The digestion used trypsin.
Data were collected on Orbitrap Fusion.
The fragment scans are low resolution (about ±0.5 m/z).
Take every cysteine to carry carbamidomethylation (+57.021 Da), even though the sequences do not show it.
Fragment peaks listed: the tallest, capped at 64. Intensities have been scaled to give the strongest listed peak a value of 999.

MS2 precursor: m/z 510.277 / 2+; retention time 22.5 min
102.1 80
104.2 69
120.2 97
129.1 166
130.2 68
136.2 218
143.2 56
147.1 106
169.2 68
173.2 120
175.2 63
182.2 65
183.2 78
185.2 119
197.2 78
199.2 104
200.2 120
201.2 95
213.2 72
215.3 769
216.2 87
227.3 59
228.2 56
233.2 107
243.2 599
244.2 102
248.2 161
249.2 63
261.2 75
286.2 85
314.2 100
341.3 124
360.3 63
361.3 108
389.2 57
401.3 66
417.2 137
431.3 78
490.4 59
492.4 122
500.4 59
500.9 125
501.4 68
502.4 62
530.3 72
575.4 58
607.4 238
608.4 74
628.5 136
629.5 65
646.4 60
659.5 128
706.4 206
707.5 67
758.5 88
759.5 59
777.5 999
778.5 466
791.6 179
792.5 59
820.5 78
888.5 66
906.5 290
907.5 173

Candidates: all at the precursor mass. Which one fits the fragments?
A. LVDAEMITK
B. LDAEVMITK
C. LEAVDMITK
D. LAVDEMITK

LEAVDMITK, listed as C. Totals of matched b and y ions: 7 for A, 8 for B, 12 for C and 7 for D.

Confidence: 99%
Assignments: 104.2: M immonium, 129.1: y1-H2O, 147.1: y1, 215.3: a2, 243.2: b2, 248.2: y2, 286.2: a3, 314.2: b3, 361.3: y3, 389.2: y7²⁺, 492.4: y4, 500.4: a5, 501.4: parent-H2O²⁺, 607.4: y5, 608.4: y5+i, 659.5: b6, 706.4: y6, 707.5: y6+i, 777.5: y7, 778.5: y7+i, 888.5: y8-H2O, 906.5: y8, 907.5: y8+i